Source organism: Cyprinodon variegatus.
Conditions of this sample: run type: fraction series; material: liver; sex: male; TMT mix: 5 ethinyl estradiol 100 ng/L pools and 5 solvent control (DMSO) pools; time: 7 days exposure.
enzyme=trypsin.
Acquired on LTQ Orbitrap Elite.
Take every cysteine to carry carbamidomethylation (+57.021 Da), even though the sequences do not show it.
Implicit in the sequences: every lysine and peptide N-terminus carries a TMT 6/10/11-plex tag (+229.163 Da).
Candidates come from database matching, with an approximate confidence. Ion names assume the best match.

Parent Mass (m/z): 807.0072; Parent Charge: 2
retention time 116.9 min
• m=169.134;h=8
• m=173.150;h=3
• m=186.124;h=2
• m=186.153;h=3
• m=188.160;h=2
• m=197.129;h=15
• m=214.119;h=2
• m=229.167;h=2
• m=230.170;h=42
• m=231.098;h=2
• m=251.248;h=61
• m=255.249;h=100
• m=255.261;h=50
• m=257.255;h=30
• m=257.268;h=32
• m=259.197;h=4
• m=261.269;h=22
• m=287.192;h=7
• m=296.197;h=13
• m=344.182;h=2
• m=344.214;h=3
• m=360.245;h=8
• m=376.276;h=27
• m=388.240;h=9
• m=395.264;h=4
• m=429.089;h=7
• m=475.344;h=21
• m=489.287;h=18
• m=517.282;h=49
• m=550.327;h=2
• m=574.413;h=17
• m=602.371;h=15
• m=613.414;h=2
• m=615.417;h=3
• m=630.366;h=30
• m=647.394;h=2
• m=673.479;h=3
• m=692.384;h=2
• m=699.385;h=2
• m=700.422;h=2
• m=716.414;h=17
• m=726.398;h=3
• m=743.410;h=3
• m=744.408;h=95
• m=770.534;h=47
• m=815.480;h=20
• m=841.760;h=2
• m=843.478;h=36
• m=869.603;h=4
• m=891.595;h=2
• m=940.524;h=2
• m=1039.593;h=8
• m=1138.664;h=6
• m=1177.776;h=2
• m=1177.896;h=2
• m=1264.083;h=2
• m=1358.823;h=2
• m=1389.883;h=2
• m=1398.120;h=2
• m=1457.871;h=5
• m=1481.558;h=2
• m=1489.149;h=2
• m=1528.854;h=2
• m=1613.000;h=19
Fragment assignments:
  744.41 b(5)
  517.28 b(3)
  770.53 y(5)
  230.17 whole tag
  843.48 b(6)
  630.37 b(4)
  376.28 y(1)
  475.34 y(2)
  815.48 a(6)
  1613.00 parent
  489.29 a(3)
  716.41 a(5)
  574.41 y(3)
  197.13 internal VP
  602.37 a(4)
  296.20 internal VPV
  388.24 b(2)
  360.25 a(2)
  1039.59 b(8)
  169.13 internal VP-28
  287.19 b(1)
  1138.66 b(9)
  395.26 internal VPVV
  869.60 y(6)
  259.20 a(1)
  726.40 b(5)-18
  673.48 y(4)
  214.12 internal NV
  186.12 internal NV-28
  231.10 internal TE
  344.18 internal TEI
  940.52 b(7)
Best match: GTEINVPVVVK [0.99]
Elemental formula: C68[13C]8H131N15[15N]2O20; Calculated monoisotopic mass: 1611.9965 Da; Precursor neutral mass: 1612.000 Da